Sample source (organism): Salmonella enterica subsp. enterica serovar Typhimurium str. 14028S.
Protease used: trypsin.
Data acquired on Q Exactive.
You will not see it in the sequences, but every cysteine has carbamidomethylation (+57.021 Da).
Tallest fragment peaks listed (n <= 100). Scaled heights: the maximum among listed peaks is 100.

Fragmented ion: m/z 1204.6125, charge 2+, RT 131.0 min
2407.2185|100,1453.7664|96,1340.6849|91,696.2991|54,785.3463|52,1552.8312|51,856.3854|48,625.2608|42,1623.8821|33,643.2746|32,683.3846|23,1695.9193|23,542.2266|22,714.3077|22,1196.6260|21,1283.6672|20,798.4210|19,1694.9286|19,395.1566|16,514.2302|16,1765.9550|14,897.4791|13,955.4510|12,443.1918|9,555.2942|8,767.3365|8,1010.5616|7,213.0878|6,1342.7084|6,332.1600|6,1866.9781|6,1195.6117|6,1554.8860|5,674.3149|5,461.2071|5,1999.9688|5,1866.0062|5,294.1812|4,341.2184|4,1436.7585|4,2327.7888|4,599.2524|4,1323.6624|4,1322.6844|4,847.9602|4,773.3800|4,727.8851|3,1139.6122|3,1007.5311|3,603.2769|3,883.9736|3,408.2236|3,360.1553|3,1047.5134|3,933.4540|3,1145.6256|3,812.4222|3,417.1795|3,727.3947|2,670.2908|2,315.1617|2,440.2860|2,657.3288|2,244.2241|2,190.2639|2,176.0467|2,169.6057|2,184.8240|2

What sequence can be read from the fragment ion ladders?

For the precursor at m/z 1204.6125 in charge state 2+, the neutral mass is 2407.210 Da.

y series, read from the C-terminus, beginning at water plus a proton (19.018):
y2 294.1812: +275.1634 = tentatively F + K, order unknown
y3 408.2236: +114.0424 = N
y4 555.2942: +147.0706 = F
y5 683.3846: +128.0904 = K
y6 798.4210: +115.0364 = D
y7 897.4791: +99.0581 = V
y8 1010.5616: +113.0825 = L/I
y9 1139.6122: +129.0506 = E
y10 1196.6260: +57.0138 = G
y11 1283.6672: +87.0412 = S
y12 1340.6849: +57.0177 = G
y13 1453.7664: +113.0815 = L/I
y14 1552.8312: +99.0648 = V
y15 1623.8821: +71.0509 = A
y16 1694.9286: +71.0465 = A
y17 1765.9550: +71.0264 = A
Beyond the last y ion, up to the whole peptide (MH+): 642.26 = residues not identified by this step

b series | from N-terminus | start H+ (1.007):
b? 395.1566: +394.1493 = residues not identified by this step
b? 542.2266: +147.0700 = F
b? 643.2746: +101.0480 = T
b? 714.3077: +71.0331 = A
b? 785.3463: +71.0386 = A
b? 856.3854: +71.0391 = A
b? 955.4510: +99.0656 = V

Together the steps give {394.1493}FTAAAVLGSGELVDKFN{275.1634}, with each open stretch written as its mass. Mass does not tell L from I, so L stands for either.

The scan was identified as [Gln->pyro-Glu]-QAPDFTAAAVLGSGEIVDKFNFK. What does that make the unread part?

The gap of 394.1493 is [Gln->pyro-Glu]-QAPD, calculated 394.149.
The gap of 275.1634 is FK, calculated 275.163.
Total: 2407.206 Da calculated, 2407.210 Da from the precursor.

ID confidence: 99%
Identified fragments:
213.0878  internal-PD
294.1812  y2
341.2184  internal-AVLG
360.1553  internal-PDF
395.1566  b4
408.2236  y3
514.2302  a5
542.2266  b5
555.2942  y4
603.2769  internal-PDFTAA
625.2608  b6-H2O
643.2746  b6
683.3846  y5
696.2991  b7-H2O
714.3077  b7
727.3947  y13^2+
767.3365  b8-H2O
785.3463  b8
798.4210  y6
847.9602  y16^2+
856.3854  b9
897.4791  y7
955.4510  b10
1007.5311  y19^2+
1010.5616  y8
1139.6122  y9
1195.6117  parent-H2O^2+
1196.6260  y10
1283.6672  y11
1322.6844  y12-H2O
1323.6624  y12-NH3
1340.6849  y12
1436.7585  y13-NH3
1453.7664  y13
1552.8312  y14
1623.8821  y15
1694.9286  y16
1695.9193  y16 isotope
1765.9550  y17
1866.9781  y18